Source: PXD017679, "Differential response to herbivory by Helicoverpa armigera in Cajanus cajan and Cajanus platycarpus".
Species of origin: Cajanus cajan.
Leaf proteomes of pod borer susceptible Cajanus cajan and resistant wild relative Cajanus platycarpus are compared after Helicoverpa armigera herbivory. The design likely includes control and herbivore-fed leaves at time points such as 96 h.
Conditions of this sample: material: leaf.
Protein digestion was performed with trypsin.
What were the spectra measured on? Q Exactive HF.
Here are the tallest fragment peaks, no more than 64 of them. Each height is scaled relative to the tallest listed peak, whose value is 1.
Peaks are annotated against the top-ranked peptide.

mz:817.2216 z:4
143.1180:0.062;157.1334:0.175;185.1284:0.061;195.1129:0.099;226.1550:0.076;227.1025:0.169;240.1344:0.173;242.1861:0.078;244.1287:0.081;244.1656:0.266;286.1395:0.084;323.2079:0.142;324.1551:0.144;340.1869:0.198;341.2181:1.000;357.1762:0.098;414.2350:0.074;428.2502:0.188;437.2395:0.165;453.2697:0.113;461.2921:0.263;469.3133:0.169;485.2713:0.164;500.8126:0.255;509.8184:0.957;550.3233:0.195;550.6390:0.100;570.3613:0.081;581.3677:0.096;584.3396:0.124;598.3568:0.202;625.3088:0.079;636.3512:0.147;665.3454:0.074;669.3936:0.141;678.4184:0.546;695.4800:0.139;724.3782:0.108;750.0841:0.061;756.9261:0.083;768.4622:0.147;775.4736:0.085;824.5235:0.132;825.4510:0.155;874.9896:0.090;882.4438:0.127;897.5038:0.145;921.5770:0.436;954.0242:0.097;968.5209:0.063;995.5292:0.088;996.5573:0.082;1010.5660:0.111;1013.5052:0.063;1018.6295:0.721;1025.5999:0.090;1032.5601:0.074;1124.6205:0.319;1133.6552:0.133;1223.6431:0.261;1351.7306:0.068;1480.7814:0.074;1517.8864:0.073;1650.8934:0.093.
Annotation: y2 at 244.17; y3 at 341.22; y4 at 469.31; y6 at 695.48; y7 at 824.52; y8 at 921.58; y8 2+ at 461.29; y9 at 1018.63; y9 2+ at 509.82; y10 at 1133.66; y14 at 1517.89; b2 at 185.13; b4 at 428.25; b5 at 485.27; b6 at 598.36; b7 at 669.39; b8 at 768.46; b9 at 897.50; b10 at 1025.60; b14 2+ at 756.93; b15 2+ at 825.45; b15 3+ at 550.64; b16 2+ at 874.99; b18 2+ at 954.02; b18 3+ at 636.35; b19 2+ at 1010.57; b21 2+ at 1124.62; b21 3+ at 750.08; y2-H2O at 226.16; y3-H2O at 323.21; y9-H2O 2+ at 500.81; a2 at 157.13; a6 at 570.36; int. PP at 195.11; int. PE at 227.10; int. LK at 242.19; int. KD at 244.13; int. DGI at 286.14; int. PPE at 324.16; int. PEL at 340.19; int. DGIA at 357.18; int. LKDG at 414.24; int. PPEL at 437.24; int. PELI at 453.27; int. PPELI at 550.32; int. PELIK at 581.37; int. PIYNH at 625.31; int. PPELIK at 678.42; int. PIYNHV at 724.38
ID: ALKDGIAVEKPIYNHVTGLLDPPELIKPPK [confident, 99%]
Formula: C152H249N37O42 | Monoisotopic mass: 3264.8486 Da | Explained intensity: 86% | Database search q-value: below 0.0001 | Protein match: Phosphoribulokinase (KK1_000611, A0A151SI13) | Precursor neutral mass: 3264.857 Da | Stretches of unproven order: A1-L2, K3-D4, P11-N14, T17-G18, P29-K30